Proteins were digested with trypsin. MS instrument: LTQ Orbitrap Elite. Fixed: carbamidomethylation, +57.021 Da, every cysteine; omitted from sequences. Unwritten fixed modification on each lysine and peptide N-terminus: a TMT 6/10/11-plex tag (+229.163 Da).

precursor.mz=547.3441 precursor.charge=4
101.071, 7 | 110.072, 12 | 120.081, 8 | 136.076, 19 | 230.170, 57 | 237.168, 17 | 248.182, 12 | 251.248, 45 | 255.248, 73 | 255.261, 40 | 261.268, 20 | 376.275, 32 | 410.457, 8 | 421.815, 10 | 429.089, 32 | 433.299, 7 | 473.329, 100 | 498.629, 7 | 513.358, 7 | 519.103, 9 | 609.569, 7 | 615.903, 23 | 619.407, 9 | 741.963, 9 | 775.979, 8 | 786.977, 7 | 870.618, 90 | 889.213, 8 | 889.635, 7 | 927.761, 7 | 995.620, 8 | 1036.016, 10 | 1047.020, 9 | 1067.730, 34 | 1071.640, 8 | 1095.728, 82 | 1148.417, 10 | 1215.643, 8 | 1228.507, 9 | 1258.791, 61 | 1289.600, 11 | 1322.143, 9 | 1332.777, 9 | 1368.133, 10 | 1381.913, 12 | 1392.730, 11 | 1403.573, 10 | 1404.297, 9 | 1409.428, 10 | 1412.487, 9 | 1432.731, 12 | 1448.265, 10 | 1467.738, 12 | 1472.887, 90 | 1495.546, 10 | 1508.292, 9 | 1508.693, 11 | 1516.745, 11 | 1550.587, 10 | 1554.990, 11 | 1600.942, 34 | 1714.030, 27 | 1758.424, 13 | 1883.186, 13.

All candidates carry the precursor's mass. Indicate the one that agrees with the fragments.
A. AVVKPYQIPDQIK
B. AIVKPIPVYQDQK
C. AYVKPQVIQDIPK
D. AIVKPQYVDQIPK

The answer is D.

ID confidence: 0.99
Annotated peaks:
immonium Q 101.071
immonium Y 136.076
whole tag 230.170
y2^2 237.168
y1 376.275
y2 473.329
b3 513.358
b4 870.618
a6 1067.730
b6 1095.728
b7 1258.791
b9 1472.887
b10 1600.942
b11 1714.030